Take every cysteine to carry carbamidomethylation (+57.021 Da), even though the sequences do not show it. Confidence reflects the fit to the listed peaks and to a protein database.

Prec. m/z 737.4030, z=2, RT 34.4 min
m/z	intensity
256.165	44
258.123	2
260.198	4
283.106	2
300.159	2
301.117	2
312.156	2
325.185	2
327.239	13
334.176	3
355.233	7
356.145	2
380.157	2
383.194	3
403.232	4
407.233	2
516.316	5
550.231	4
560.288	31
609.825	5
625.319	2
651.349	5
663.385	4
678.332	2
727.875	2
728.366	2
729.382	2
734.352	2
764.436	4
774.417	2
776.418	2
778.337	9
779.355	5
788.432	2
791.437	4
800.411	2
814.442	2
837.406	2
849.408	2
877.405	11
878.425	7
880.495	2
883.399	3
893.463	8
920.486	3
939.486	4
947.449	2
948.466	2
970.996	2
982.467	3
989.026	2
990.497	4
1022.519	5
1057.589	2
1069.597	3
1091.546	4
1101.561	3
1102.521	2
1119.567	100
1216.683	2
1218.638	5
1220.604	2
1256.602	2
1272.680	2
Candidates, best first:
1) VGVVPEELSLFER [confident, 99%]
Formula: C67H108N16O21
Calculated mass: 1472.7875 Da
Matched intensity: 61%
Protein's organism: Myxococcus xanthus
Order not shown by the fragments: V1-V3, S9-R13
Peak assignments:
* 651.349 = y5
* 764.436 = y6
* 893.463 = y7
* 1022.519 = y8
* 1119.567 = y9
* 560.288 = y9 2+
* 1218.638 = y10
* 609.825 = y10 2+
* 256.165 = b3
* 355.233 = b4
* 1101.561 = y9-H2O
* 1102.521 = y9-NH3
* 327.239 = a4
* 356.145 = int PEE

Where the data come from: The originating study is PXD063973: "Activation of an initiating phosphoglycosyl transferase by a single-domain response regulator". Taxonomy: Myxococcus xanthus DK 1622. Peptides were produced with trypsin as the protease. The spectra come from Orbitrap Exploris 480, and fragmentation was by HCD.